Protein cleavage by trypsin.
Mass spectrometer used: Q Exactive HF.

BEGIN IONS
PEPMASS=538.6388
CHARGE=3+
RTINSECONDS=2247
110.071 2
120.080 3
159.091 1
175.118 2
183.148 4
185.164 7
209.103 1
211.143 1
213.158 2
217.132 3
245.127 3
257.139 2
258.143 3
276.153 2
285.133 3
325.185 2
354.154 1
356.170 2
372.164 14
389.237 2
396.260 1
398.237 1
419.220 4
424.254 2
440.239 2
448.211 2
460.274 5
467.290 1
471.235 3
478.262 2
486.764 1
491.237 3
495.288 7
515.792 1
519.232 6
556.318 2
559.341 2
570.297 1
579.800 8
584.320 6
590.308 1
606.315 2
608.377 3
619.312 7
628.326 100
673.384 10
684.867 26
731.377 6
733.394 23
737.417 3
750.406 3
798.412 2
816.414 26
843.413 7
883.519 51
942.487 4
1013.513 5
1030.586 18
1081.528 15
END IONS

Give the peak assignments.
  276.153 y2
  389.237 y3
  460.274 y4
  559.341 y5
  673.384 y6
  883.519 y8
  1030.586 y9
  515.792 y9++
  213.158 b2
  584.320 b5
  731.377 b6
  258.143 y2-H2O
  185.164 a2
  556.318 a5
  325.185 int. PIN
  356.170 int. AHF
  372.164 int. YAH
  398.237 int. INVA
  424.254 int. PINV
  471.235 int. VYAH
  495.288 int. PINVA
  519.232 int. YAHF
  608.377 int. PINVAI
  110.071 imm(H)
  120.080 imm(F)

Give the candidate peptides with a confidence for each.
{"LVYAHFPINVAIEK": "99%"}

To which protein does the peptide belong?
Large ribosomal subunit protein uL6 alpha-beta domain-containing protein (PPAR00522_LOCUS15896, A0A6U0XEJ6, Polytomella parva), residues 95 to 108.

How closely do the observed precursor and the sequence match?
That is an error of -1.9 ppm, since the calculated m/z is 538.6398.

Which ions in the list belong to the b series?
b2, b5 and b6.

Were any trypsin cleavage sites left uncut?
There are none.